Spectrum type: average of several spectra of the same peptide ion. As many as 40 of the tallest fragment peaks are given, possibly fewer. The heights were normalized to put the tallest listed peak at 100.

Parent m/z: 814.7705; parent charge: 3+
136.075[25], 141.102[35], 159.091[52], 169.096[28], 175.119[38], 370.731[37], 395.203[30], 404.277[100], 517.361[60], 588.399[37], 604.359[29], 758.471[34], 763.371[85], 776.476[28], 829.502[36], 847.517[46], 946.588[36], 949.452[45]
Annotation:
136.075,immonium Y
141.102,int. PA-28
159.091,immonium W
169.096,int. PA
175.119,y1
395.203,y3
404.277,b1
517.361,b2
588.399,b3
758.471,b5-18
763.371,y7
776.476,b5
829.502,b6-18
847.517,b6
946.588,b7
949.452,y8
Peptide: (+304.21)-VIATSAVFGTEIWPAAEYGR
P(correct): 0.99
Close rivals: none in contention
Molecular formula: C106[13C]7H172N27[15N]O32
Explained intensity: 92%
Residues the ladder does not order: T4-S5, F8-I12, P14-E17, Y18-G19

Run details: Sample from Arabidopsis thaliana. Fragmentation = HCD.